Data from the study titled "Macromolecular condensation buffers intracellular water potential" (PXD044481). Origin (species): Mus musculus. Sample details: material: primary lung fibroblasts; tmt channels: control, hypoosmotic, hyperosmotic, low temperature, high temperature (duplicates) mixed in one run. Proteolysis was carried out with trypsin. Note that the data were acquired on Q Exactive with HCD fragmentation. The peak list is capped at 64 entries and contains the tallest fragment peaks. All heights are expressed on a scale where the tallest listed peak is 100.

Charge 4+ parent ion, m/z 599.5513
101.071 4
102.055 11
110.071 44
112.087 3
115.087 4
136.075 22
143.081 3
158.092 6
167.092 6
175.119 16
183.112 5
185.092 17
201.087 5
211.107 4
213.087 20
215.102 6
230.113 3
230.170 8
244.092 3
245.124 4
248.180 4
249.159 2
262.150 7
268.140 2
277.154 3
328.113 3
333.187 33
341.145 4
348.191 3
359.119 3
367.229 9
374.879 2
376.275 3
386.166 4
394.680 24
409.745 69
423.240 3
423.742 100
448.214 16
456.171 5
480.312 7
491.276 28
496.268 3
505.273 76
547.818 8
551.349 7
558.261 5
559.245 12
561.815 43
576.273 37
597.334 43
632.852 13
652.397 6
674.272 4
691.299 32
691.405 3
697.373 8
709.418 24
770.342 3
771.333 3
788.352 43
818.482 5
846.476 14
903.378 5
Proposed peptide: [TMT6plex]-HLATGHYLAAEVDPDQDASR
Conf.: almost certain
Share of listed intensity explained: 86% | Backbone bonds with an ion: 19 of 19 | Protein: Isoform 2 of Inositol 1,4,5-trisphosphate-gated calcium channel ITPR1 (Itpr1, P11881-2)
Ion assignments:
- 101.07: immonium Q
- 102.06: immonium E
- 110.07: immonium H
- 112.09: immonium R-NH3
- 115.09: AA-CO internal
- 136.08: immonium Y
- 143.08: AA internal
- 158.09: y1-NH3
- 175.12: y1
- 185.09: DP-CO internal
- 201.09: AE internal
- 213.09: DP internal
- 215.10: VD internal
- 230.11: ATG internal
- 230.17: tag ion
- 244.09: DQ internal
- 245.12: y2-NH3
- 249.16: YL-CO internal
- 262.15: y2
- 277.15: YL internal
- 328.11: DPD internal
- 333.19: y3
- 341.15: PDQ internal
- 348.19: YLA internal
- 359.12: DQD internal
- 367.23: b1
- 374.88: b8³⁺
- 386.17: y7-NH3²⁺
- 394.68: y7²⁺
- 423.74: b6²⁺
- 448.21: y4
- 456.17: DPDQ internal
- 480.31: b2
- 496.27: b7-H2O²⁺
- 505.27: b7²⁺
- 551.35: b3
- 558.26: y5-H2O
- 559.25: y5-NH3
- 561.82: b8²⁺
- 576.27: y5
- 597.33: b9²⁺
- 632.85: b10²⁺
- 652.40: b4
- 674.27: y6-NH3
- 691.30: y6
- 691.41: b5-H2O
- 697.37: b11²⁺
- 709.42: b5
- 770.34: y7-H2O
- 771.33: y7-NH3
- 788.35: y7
- 818.48: a6
- 846.48: b6
- 903.38: y8